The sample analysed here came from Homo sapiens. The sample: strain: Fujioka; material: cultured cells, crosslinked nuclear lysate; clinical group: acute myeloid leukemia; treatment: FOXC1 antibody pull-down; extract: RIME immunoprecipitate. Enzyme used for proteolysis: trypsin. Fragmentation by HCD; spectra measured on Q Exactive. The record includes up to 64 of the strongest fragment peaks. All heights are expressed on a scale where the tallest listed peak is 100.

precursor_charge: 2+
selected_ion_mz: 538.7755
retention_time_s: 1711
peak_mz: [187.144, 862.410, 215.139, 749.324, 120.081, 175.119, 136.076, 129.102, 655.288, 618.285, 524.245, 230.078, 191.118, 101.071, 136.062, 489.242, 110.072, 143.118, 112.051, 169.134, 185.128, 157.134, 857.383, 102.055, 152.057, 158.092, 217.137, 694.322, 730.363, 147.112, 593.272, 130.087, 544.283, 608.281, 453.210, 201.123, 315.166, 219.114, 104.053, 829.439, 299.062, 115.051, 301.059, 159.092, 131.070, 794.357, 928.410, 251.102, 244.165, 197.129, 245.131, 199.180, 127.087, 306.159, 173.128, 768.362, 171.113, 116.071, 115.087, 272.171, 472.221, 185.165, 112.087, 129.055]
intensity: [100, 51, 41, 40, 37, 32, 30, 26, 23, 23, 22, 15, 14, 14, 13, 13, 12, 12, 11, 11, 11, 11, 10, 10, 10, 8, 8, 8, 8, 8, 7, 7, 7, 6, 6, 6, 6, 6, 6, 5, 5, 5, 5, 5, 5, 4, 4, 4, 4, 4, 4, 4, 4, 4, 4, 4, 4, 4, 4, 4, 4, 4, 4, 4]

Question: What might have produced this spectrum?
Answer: TLLMENAER
Match confidence: 99%

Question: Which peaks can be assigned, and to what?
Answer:
102.06,immonium E
104.05,immonium M
112.09,immonium R-NH3
158.09,y1-NH3+
175.12,y1+
187.14,a2+
197.13,b2-H2O+
215.14,b2+
217.14,LM-CO internal
245.13,LM internal
489.24,y4+
618.29,y5+
749.32,y6+
862.41,y7+

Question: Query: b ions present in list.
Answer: b2.

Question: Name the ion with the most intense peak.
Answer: The peak at m/z 187.144 is the ion a2+, which here means the first 2 residues (TL), charge 1+, minus CO.

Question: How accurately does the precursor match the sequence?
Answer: The calculated m/z equals 538.7739; accordingly, the error equals +3.0 ppm.

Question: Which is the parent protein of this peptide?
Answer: Integrator complex subunit 13 (INTS13, Q9NVM9), residues 145 to 153.